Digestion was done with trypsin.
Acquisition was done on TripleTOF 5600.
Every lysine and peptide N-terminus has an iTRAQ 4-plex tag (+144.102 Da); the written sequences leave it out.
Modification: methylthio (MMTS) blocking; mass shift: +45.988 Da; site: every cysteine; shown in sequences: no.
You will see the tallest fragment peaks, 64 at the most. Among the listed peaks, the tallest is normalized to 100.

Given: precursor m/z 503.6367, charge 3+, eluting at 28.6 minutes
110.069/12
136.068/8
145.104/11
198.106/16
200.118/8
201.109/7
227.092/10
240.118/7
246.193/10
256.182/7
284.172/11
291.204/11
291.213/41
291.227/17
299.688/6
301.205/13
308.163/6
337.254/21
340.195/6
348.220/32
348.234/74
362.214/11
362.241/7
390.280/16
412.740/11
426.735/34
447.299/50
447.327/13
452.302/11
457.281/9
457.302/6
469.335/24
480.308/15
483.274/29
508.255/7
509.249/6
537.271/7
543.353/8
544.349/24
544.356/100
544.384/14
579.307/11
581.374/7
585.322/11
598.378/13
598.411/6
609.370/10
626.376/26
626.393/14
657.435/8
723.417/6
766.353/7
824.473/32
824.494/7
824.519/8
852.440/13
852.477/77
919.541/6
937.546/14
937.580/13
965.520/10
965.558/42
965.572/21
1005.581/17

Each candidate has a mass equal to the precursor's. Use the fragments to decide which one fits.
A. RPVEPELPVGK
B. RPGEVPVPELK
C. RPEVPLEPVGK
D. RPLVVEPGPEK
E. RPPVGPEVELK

Answer: A

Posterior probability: 0.99
What each peak is:
y1: 291.213
b1: 301.205
y2: 348.234
b5^2: 362.214
b6^2: 426.735
y3: 447.299
a3: 469.335
b3-17: 480.308
b7^2: 483.274
y4: 544.356
a4: 598.378
b4: 626.376
y5: 657.435
b5: 723.417
a6: 824.473
b6: 852.477
a7: 937.546
b7: 965.558